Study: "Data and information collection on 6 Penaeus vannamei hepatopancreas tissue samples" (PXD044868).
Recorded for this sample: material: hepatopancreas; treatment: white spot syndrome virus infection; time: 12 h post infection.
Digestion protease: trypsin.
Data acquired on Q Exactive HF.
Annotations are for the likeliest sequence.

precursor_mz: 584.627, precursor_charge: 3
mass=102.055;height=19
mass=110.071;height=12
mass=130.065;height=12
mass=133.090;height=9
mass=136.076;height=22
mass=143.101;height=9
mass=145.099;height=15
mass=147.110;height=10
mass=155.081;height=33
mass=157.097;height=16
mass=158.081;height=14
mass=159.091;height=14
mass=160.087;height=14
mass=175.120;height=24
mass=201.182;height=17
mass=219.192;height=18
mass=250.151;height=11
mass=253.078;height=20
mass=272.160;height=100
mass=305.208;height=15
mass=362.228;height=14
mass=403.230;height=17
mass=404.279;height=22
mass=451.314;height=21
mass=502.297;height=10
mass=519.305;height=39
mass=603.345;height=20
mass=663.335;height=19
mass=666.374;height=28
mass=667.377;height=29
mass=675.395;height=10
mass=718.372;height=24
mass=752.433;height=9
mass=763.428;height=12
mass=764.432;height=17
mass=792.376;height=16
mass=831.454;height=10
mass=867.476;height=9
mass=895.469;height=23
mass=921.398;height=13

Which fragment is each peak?
y1 +R: 175.12
y3 +LD: 403.23
y4 +V: 502.30
y5 +T: 603.35
y6 +D: 718.37
y7 +L: 831.45
b1 +(+304.21)-G: 362.23
b3 +WD: 663.34
b4 +E: 792.38
imm. E: 102.06
imm. W: 159.09

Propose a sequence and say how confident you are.
* (+304.21)-GWDEELDTVLDR (99%)